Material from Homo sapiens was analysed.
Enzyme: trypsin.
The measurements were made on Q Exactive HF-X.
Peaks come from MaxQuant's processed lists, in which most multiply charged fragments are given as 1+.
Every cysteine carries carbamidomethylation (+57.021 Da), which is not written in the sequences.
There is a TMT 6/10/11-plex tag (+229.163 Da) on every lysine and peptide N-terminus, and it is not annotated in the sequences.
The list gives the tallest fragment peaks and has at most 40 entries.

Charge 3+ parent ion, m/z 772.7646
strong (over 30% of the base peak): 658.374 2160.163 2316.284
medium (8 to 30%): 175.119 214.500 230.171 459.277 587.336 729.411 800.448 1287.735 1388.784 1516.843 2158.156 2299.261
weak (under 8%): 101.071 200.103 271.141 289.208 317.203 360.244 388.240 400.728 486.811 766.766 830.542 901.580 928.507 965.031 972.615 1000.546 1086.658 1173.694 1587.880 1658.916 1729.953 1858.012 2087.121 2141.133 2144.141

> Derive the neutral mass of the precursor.
2315.272 Da, obtained as 3 × (m/z − 1.00728).

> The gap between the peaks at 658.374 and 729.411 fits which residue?
The peaks are 71.037 apart, matching alanine (A) with residue mass 71.037.

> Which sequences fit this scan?
SAAQAAAQTNSNAAGKQLR
Confidence: almost certain, 99%
Next best: nothing close

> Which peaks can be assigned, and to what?
101.071 [imm. Q], 175.119 [y(1)+], 200.103 [internal AQ], 230.171 [whole tag], 271.141 [internal AAQ], 289.208 [a(1)+], 317.203 [b(1)+], 360.244 [a(2)+], 388.240 [b(2)+], 459.277 [b(3)+], 486.811 [y(7)++], 587.336 [b(4)+], 658.374 [b(5)+], 729.411 [b(6)+], 766.766 [parent-H2O+++], 800.448 [b(7)+], 830.542 [y(5)+], 901.580 [y(6)+], 928.507 [b(8)+], 965.031 [y(17)++], 972.615 [y(7)+], 1000.546 [y(18)++], 1086.658 [y(8)+], 1173.694 [y(9)+], 1287.735 [y(10)+], 1388.784 [y(11)+], 1516.843 [y(12)+], 1587.880 [y(13)+], 1658.916 [y(14)+], 1729.953 [y(15)+], 1858.012 [y(16)+], 2316.284 [parent+]

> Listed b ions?
b1, b2, b3, b4, b5, b6, b7 and b8.

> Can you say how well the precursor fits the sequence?
Calculation gives m/z 772.7643, hence an error of +0.4 ppm.